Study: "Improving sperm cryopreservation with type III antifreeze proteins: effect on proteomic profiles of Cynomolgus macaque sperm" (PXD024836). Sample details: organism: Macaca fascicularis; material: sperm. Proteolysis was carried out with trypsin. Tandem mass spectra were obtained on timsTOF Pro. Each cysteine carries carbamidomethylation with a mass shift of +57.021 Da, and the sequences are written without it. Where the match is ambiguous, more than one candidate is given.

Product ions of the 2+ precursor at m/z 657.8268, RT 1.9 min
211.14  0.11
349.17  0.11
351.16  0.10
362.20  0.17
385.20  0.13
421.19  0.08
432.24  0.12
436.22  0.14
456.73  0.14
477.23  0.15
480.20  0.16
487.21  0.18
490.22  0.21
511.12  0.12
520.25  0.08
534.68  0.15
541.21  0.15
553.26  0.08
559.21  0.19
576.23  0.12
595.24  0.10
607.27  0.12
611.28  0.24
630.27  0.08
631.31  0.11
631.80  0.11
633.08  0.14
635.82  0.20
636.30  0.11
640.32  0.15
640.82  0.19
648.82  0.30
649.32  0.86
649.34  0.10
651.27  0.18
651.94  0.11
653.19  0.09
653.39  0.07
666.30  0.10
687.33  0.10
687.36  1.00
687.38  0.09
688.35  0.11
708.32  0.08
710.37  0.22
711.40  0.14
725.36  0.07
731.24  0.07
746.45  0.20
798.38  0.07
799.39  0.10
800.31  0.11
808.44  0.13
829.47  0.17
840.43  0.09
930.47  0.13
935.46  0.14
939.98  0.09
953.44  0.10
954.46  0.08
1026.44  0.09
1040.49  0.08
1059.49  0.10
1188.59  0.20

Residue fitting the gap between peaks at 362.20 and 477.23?
The step is 115.03; aspartate (D) has residue mass 115.03 and matches it.

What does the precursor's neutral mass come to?
By the relation M = (m/z − 1.00728) × 2, M is 1313.639 Da.

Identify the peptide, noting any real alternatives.
QKENQPLDSQK
Conf.: almost certain, 99%

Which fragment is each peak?
y(6) at 687.36 | p-NH3²⁺ at 649.32 | p-H2O²⁺ at 648.82 | b(5)-NH3 at 611.28 | y(3) at 362.20 | y(4) at 477.23 | y(8)-NH3²⁺ at 456.73 | b(8)-H2O at 935.46 | b(6)-NH3 at 708.32 | b(9) at 1040.49 | y(7)-NH3 at 798.38 | b(6) at 725.36

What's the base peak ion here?
Identity of m/z 687.36: y(6) - the last 6 residues (PLDSQK), charge 1+.

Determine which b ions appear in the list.
b6 and b9.

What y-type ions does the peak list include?
y3, y4 and y6.

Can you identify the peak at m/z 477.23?
The ion y(4) accounts for m/z 477.23: the last 4 residues (DSQK), charge 1+.